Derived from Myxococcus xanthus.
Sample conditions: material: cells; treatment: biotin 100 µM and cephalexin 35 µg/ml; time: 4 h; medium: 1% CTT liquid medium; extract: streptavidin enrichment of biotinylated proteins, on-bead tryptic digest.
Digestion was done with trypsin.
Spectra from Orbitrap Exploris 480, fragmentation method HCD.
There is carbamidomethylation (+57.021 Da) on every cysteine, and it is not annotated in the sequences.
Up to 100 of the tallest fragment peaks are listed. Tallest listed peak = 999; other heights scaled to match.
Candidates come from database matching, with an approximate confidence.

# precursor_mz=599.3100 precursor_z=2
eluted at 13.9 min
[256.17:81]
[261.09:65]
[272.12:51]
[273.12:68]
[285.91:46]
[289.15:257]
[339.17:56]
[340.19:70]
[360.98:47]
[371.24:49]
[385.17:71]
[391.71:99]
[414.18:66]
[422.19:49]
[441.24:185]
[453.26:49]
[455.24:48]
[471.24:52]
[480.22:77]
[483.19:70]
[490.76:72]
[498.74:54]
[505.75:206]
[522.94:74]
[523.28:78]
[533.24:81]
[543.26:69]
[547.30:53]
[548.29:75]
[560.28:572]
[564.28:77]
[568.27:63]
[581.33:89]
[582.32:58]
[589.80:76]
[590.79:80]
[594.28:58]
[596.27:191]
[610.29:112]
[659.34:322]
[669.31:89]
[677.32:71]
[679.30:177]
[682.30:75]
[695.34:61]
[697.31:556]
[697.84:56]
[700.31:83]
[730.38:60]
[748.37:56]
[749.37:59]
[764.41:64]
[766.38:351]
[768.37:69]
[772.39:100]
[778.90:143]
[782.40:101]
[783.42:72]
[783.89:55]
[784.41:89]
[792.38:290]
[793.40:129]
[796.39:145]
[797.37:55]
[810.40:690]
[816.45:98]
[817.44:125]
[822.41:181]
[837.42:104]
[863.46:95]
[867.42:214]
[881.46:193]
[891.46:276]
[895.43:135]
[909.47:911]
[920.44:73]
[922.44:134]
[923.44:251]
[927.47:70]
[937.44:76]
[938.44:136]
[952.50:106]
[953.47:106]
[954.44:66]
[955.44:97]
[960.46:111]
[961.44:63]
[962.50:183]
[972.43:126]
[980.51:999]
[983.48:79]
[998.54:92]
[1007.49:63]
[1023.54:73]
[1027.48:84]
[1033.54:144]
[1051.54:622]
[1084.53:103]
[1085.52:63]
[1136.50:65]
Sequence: LTEDHTLVAAQ, probability 99%
Elemental formula: C51H84N14O19; Calculated mass: 1196.6037 Da; Mass error: +1.4 ppm; Intensity explained: 43%; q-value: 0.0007; Precursor neutral mass: 1196.605 Da; Cleavage: one end was not made by the enzyme; Residues the ladder does not order: E3-H5
Fragment annotation: y3-NH3 = 272.12; y3 = 289.15; b8²⁺ = 455.24; b9²⁺ = 490.76; a5 = 568.27; p-NH3²⁺ = 590.79; b5 = 596.27; b6-H2O = 679.30; b6 = 697.31; a7 = 782.40; b7-H2O = 792.38; b7 = 810.40; y8-NH3 = 837.42; b8-H2O = 891.46; b8 = 909.47; b9-H2O = 962.50; b9 = 980.51; y9 = 983.48; b10-H2O = 1033.54; b10 = 1051.54; y10 = 1084.53